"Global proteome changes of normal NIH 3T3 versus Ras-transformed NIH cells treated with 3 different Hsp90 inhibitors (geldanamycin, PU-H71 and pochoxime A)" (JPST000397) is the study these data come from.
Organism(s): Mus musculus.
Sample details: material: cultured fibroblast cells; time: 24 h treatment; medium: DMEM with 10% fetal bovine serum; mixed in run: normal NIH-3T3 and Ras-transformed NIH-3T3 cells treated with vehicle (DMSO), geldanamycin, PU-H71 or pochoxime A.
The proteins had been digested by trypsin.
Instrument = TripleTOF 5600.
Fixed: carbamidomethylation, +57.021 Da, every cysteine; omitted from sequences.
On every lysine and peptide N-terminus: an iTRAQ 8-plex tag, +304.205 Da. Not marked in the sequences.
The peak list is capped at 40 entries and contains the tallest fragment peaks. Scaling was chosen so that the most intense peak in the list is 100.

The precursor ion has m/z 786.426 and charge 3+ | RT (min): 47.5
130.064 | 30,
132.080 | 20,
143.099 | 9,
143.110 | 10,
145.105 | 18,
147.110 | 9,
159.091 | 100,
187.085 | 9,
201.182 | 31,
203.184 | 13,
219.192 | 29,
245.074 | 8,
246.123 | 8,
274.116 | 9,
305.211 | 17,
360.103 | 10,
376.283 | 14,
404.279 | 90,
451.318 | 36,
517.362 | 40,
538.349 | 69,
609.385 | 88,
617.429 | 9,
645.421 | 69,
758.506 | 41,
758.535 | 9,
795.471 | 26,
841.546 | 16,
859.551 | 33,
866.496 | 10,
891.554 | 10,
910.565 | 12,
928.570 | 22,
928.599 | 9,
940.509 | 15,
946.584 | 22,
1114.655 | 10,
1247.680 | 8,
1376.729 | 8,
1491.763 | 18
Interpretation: VLQLTSWDEDAWASK - near certain
Elemental formula: C93[13C]14H165N25[15N]2O32; Calculated monoisotopic mass: 2356.2524 Da; Matched intensity: 77%; Taxon: Mus musculus; Precursor neutral mass: 2356.256 Da; Order not shown by the fragments: W7-D8
What each peak is: 451.318 -> y1+ +K, 538.349 -> y2+ +S, 609.385 -> y3+ +A, 795.471 -> y4+ +W, 866.496 -> y5+ +A, 404.279 -> b1+ +V, 517.362 -> b2+ +L, 645.421 -> b3+ +Q, 758.506 -> b4+ +L, 859.551 -> b5+ +T, 946.584 -> b6+ +S, 1247.680 -> b8+ +WD, 1376.729 -> b9+ +E, 1491.763 -> b10+ +D, 841.546 -> b5-H2O+, 928.570 -> b6-H2O+, 1114.655 -> b7-H2O+, 376.283 -> a1+, 617.429 -> a3+, 245.074 -> internal DE, 246.123 -> internal SW-CO, 274.116 -> internal SW, 360.103 -> internal DED, 159.091 -> imm W, 305.211 -> cleaved tag